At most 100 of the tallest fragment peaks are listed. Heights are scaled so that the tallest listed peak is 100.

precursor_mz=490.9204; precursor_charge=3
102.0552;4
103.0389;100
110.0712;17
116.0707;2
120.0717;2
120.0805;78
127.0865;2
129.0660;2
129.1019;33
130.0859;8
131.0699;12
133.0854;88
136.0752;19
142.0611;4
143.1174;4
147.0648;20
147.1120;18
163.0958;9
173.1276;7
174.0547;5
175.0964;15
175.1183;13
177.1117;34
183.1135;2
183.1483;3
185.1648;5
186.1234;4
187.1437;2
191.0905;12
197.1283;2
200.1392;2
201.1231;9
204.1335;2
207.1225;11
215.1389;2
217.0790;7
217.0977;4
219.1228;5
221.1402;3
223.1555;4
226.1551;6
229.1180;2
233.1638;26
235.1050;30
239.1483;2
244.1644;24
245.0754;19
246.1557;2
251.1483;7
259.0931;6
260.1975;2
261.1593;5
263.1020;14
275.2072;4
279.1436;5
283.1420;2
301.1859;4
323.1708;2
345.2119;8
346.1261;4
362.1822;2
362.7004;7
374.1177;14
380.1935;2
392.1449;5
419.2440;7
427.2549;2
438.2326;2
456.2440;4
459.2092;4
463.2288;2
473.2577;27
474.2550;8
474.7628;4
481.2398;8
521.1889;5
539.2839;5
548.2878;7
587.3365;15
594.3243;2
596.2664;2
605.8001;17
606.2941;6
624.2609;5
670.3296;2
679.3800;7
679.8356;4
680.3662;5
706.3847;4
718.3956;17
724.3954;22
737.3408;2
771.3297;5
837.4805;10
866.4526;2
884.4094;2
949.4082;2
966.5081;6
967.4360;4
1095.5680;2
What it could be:
- IFDEEIHIETPK: very high
Calculated monoisotopic mass: 1469.7402 Da; Mass error: -0.6 ppm; Share of listed intensity explained: 38%; Neutral mass: 1469.739 Da; Residues the ladder does not order: I1-F2
Annotation: immonium F = 120.0805 | y(1)-H2O = 129.1019 | a(2) = 233.1638 | y(2) = 244.1644 | y(6) = 724.3954 | y(1) = 147.1120 | immonium H = 110.0712 | y(10)^2 = 605.8001 | y(5) = 587.3365 | int(DEE) = 374.1177 | y(7) = 837.4805 | int(HIET) = 481.2398 | y(3) = 345.2119 | y(1)-NH3 = 130.0859 | y(4) = 474.2550 | y(9)^2 = 548.2878 | y(6)^2 = 362.7004 | y(7)^2 = 419.2440 | y(2)-H2O = 226.1551 | int(FDEE) = 521.1889 | y(9)-H2O^2 = 539.2839 | int(FDE) = 392.1449 | b(2) = 261.1593 | immonium E = 102.0552 | y(4)-H2O = 456.2440 | y(8)-H2O^2 = 474.7628 | y(6)-H2O = 706.3847 | int(EIH) = 380.1935 | y(11)-H2O^2 = 670.3296 | y(9) = 1095.5680 | y(4)-NH3^2 = 229.1180 | int(EIH-H2O) = 362.1822 | b(7) = 884.4094

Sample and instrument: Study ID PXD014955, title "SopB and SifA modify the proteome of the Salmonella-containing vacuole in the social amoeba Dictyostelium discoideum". Species in the dataset: Dictyostelium discoideum and Salmonella enterica subsp. enterica serovar Typhimurium str. 14028S. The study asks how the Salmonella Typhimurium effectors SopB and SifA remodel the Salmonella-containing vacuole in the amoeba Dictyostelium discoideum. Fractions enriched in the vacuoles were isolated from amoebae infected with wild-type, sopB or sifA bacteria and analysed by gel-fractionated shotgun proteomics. Experimental condition: fraction: gel slice 3. Digestion: trypsin. Peptides were fragmented with HCD and the spectra were recorded on Q Exactive.